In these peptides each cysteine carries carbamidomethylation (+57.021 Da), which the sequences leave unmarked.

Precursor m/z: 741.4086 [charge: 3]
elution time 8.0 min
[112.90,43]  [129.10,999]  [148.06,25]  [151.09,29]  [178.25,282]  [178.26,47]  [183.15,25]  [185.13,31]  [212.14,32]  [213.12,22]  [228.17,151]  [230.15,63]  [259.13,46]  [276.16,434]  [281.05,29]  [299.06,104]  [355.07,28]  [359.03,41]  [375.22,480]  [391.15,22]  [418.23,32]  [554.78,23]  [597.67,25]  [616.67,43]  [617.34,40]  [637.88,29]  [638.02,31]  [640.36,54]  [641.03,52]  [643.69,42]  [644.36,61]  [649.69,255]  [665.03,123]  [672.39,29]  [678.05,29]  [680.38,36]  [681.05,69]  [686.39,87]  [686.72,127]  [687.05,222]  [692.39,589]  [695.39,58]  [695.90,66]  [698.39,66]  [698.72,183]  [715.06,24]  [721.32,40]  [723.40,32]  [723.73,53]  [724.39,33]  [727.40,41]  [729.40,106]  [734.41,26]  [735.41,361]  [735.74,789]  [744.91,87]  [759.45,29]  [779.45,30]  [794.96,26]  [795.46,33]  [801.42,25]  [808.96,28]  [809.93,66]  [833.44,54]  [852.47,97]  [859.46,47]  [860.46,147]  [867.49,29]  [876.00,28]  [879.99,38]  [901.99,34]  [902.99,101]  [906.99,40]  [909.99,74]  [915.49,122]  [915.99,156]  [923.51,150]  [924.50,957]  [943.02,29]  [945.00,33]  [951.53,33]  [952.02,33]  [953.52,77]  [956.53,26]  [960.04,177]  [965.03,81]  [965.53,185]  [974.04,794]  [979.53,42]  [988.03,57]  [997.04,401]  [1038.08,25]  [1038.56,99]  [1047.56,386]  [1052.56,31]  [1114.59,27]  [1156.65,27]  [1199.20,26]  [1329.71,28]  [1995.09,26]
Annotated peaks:
ion	m/z
b18^2+	924.50
b19^2+	974.04
parent-NH3^3+	735.74
y3	375.22
y2	276.16
y19^2+	997.04
y20^2+	1047.56
parent-H2O^3+	735.41
b19-NH3^2+	965.53
b18-NH3^2+	915.99
int. VK	228.17
y19^3+	665.03
b18-H2O^2+	915.49
y17^2+	902.99
y20-H2O^2+	1038.56
y16^2+	852.47
b13-H2O^2+	686.39
y14^2+	744.91
b19-H2O^2+	965.03
y18^2+	953.52
b13^2+ isotope	695.90
b2	230.15
b13^2+	695.39
y19-H2O^2+	988.03
y8	833.44
y2-NH3	259.13
y18-NH3^2+	945.00
b15^2+ isotope	795.46
b4	418.23
b2-H2O	212.14
b12^2+	637.88
b14^2+	759.45
y15^2+	808.96
b15^2+	794.96
b7	734.41
b20^2+	1038.08
y1	148.06
b2-NH3	213.12
Best candidate: KTSTTSKGKAKRDKASGDVKE [near certain, 99%]
Explained intensity: 56%; Protein match: Treacle protein (TCOF1, Q13428); Position in protein: 1381-1401; Organism: Homo sapiens; Observed mass: 2221.204 Da; Stretches of unproven order: G8-R12, S16-D18

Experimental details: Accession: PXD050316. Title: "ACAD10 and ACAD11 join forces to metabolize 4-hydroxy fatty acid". The sample derives from Homo sapiens. Experimental condition: material: cell lysate affinity pull-down; extract: anti-HA pull-down. The proteins had been digested by Glu-C. MS instrument: Orbitrap Fusion Lumos | fragmentation: HCD.